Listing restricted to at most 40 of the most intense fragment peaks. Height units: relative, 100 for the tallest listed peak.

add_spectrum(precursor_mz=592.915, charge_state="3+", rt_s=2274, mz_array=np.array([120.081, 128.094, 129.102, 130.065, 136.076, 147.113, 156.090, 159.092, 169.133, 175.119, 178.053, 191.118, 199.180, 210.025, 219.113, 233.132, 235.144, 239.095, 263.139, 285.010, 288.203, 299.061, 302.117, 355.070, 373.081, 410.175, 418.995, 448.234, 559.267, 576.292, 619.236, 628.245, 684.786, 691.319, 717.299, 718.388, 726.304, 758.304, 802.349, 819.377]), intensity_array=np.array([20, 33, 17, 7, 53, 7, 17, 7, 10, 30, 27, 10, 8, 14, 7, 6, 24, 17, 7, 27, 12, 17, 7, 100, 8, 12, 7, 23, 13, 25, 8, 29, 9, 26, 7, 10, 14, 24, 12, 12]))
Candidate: YVM[Oxidation]LPVADQDQC[Carbamidomethyl]IR with an iron(III) ion in place of three protons (+52.911 Da) (unlocalised)
Certainty: very likely
Protein: Haptoglobin (HP, P00738) | Position in protein: 298-311 | Organism: Homo sapiens | Measured neutral mass: 1775.723 Da
Fragment assignments:
136.076  Y immonium
175.119  y_1
691.319  y_5
576.292  y_4
235.144  a_2
448.234  y_3
559.267  y_4-NH3
288.203  y_2
410.175  b_3
802.349  y_6-NH3
819.377  y_6
263.139  b_2

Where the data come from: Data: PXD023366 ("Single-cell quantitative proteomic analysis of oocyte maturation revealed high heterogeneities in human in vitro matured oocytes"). Taxonomy: Homo sapiens. Protein cleavage by trypsin. Note that the data were acquired on Q Exactive HF with HCD fragmentation.